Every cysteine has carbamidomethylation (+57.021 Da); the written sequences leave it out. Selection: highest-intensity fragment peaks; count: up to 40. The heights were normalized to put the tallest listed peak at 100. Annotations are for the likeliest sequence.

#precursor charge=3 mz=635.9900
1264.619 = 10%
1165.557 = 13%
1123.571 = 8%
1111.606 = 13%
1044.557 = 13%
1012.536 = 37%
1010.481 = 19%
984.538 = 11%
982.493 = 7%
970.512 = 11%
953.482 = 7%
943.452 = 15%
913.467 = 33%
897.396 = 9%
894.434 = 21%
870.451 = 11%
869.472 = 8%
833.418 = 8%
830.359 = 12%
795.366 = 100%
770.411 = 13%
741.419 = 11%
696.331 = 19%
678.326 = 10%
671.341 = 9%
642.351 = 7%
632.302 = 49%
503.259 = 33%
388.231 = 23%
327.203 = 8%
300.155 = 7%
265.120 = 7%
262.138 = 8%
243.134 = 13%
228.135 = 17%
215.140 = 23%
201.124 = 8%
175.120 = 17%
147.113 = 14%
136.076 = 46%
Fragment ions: 175.120 is y1 +R, 388.231 is y4 +AAA, 503.259 is y5 +D, 632.302 is y6 +E, 795.366 is y7 +Y, 894.434 is y8 +V, 1165.557 is y11 +GDV, 1264.619 is y12 +V, 243.134 is b2 +LE, 642.351 is b6, 741.419 is b7 +V, 913.467 is b9 +GD, 1012.536 is b10 +V, 1111.606 is b11 +V, 215.140 is a2, 984.538 is a10, 953.482 is parent^2, 136.076 is Imm-Y
Possible identities:
* LEN(deam)GKVVGDVVYEDAAAR - good, 95%
Theoretical neutral mass: 1904.9480 Da; Bonds covered: 10 of 17; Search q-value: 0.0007; Observed mass: 1904.948 Da; Stretches of unproven order: L1-E2, N3-V6, G8-D9

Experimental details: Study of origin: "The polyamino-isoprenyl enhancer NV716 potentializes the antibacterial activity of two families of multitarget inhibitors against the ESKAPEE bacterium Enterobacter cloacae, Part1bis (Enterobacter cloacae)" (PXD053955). The origin of the sample is Enterobacter cloacae. Experimental condition: strain: ATCC 23355; material: cell lysate; extract: streptavidin enrichment of click-labelled proteins. Proteolysis: trypsin. The instrument was Q Exactive Plus. Peaks come from MaxQuant's processed lists, in which most multiply charged fragments are given as 1+.